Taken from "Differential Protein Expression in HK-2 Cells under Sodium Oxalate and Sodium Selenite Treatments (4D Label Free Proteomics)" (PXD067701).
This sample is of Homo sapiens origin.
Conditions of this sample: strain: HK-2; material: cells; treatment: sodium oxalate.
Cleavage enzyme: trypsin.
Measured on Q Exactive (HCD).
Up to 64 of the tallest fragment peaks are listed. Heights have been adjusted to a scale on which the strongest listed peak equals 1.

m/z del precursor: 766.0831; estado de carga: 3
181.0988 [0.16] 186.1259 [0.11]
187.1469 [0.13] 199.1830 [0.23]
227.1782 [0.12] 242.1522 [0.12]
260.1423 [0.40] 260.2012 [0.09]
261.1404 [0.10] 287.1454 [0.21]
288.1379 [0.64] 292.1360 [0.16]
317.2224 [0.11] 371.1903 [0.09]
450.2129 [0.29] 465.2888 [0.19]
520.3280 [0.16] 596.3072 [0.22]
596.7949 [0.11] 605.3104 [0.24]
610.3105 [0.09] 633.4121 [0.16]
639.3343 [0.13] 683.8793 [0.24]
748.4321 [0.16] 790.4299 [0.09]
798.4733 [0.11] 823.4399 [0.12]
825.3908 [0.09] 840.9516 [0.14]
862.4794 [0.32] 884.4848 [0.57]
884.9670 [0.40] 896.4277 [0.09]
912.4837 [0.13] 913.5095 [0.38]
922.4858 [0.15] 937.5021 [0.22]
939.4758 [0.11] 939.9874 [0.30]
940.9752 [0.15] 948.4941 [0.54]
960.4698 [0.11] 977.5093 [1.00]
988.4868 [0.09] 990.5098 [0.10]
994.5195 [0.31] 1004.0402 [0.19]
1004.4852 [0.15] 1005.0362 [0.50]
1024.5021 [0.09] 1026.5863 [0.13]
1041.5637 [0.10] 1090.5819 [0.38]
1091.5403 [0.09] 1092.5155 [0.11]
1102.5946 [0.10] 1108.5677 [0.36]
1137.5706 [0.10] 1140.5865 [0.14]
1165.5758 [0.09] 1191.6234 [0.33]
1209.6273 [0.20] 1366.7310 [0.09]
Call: TWIQSTNVPIDIEEERPIR (85%); else other (15%)
Elemental formula: C101H162N28O33 | Theoretical neutral mass: 2295.1859 Da | Error: +18.1 ppm | Share of listed intensity explained: 25% | Bond coverage: 7 of 18 | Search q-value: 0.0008 | Protein: Inositol 1,4,5-trisphosphate-gated calcium channel ITPR3 (ITPR3, Q14573) | Residues: 396-414
Peaks accounted for: 260.1423: a2, 288.1379: b2, 683.8793: y11(2+), 790.4299: y13(2+), 840.9516: y14(2+), 939.4758: y16-H2O(2+), 939.9874: y16-NH3(2+), 948.4941: y16(2+), 1005.0362: y17(2+), 1041.5637: y8, 1140.5865: b10, 1366.7310: y11